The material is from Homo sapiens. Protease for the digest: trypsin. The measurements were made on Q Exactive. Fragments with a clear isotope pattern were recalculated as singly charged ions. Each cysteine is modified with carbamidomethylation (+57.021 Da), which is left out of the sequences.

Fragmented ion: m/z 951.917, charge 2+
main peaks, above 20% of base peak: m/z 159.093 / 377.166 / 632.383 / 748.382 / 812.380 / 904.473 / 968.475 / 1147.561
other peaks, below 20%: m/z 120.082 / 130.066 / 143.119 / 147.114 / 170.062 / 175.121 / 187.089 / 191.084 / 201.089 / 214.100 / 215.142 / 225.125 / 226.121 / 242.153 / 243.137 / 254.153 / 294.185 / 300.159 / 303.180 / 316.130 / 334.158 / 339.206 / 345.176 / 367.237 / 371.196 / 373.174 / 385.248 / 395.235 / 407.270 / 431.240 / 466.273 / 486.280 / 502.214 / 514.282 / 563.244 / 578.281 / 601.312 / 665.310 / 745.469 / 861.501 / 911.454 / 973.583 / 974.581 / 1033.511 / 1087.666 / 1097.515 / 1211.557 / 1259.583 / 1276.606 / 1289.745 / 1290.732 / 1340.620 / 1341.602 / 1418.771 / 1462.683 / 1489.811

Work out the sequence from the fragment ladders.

Precursor (2+) at m/z 951.917: neutral mass 1901.819 Da.

y series, reading in from the C-terminus, initial value water plus a proton (19.018):
y1 175.121: +156.103 = R
y2 303.180: +128.059 = Q
y3 431.240: +128.060 = Q
y4 578.281: +147.041 = M(+15.99)
y5 665.310: +87.029 = S
y6 812.380: +147.070 = F
y7 911.454: +99.074 = V
y8 968.475: +57.021 = G
y9 1097.515: +129.040 = E
y10 1211.557: +114.042 = N
Interval from the last y ion to the full peptide (MH+): 691.27 = a gap, not read here

With a proton (1.007) as the starting point, the b ladder from the N-terminus reads:
b1 191.084: +190.077 = F with the terminal +43.01
b2 377.166: +186.082 = W
b3 563.244: +186.078 = W

From b 563.244, y 1211.557 and the neutral mass: 129.03 = E

Peptide match [Carbamyl]-FWWENEGVFSM[Oxidation]QQR; calc. mass 1901.816 Da.

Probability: 0.90
Peak assignments: Imm-F (120.082), Imm-W (159.093), y1 (175.121), b1 (191.084), y2 (303.180), b2 (377.166), y3 (431.240), int. WWE (502.214), y4-CH4SO (514.282), b3 (563.244), y4 (578.281), y5-CH4SO (601.312), y5 (665.310), y6-CH4SO (748.382), y6 (812.380), y8-CH4SO (904.473), y7 (911.454), y8 (968.475), y9-CH4SO (1033.511), y9 (1097.515), y10-CH4SO (1147.561), y10 (1211.557), y11-CH4SO (1276.606), y11 (1340.620), y12-CH4SO (1462.683)